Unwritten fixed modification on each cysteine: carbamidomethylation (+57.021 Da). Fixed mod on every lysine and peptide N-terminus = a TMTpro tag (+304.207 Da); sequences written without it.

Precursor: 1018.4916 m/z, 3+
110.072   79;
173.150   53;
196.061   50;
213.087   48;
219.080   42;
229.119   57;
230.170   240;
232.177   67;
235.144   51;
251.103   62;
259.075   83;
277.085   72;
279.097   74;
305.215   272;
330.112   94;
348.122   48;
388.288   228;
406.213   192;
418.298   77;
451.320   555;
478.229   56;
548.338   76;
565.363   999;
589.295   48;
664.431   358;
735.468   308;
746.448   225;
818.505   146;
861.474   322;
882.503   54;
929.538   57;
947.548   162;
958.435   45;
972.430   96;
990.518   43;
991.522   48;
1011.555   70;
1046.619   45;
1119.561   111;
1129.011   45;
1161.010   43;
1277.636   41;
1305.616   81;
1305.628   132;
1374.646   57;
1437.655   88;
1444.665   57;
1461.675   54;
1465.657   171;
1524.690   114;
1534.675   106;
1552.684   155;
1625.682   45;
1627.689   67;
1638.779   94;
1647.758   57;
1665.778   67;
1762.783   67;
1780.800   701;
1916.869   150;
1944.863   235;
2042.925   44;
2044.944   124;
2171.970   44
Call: LRGDDEEGECSIDYVEM[+15.9949]AVNK 99%
Modified residues: oxidation on M17
Elemental formula: C115[13C]14H207N29[15N]4O47S2
Precursor mass error: -2.8 ppm
Backbone bonds with an ion: 17 of 20
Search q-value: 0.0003
Taxon: Homo sapiens
Order not fixed by the main ion series: R2-D4, G8-E9
Peaks accounted for: 219.080 [internal-M[+15.9949]A]; 229.119 [internal-ID]; 251.103 [internal-DY-28]; 259.075 [internal-EM[+15.9949]-18]; 277.085 [internal-EM[+15.9949]]; 279.097 [internal-DY]; 305.215 [cleaved tag]; 330.112 [internal-EM[+15.9949]A-18]; 348.122 [internal-EM[+15.9949]A]; 418.298 [b1]; 451.320 [y1]; 548.338 [y2-17]; 565.363 [y2]; 664.431 [y3]; 735.468 [y4]; 746.448 [b4]; 818.505 [y5-64]; 861.474 [b5]; 882.503 [y5]; 947.548 [y6-64]; 972.430 [b14^2+]; 990.518 [b6]; 991.522 [b6 M+1]; 1011.555 [y6]; 1046.619 [y7-64]; 1119.561 [b7]; 1277.636 [a9]; 1305.628 [b9]; 1437.655 [a10]; 1465.657 [b10]; 1524.690 [a11]; 1534.675 [b11-18]; 1552.684 [b11]; 1647.758 [b12-18]; 1665.778 [b12]; 1762.783 [b13-18]; 1780.800 [b13]; 2042.925 [b15]; 2171.970 [b16]

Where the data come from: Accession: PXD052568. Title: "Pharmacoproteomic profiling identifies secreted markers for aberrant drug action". Organism(s): Homo sapiens. The digesting enzyme was trypsin.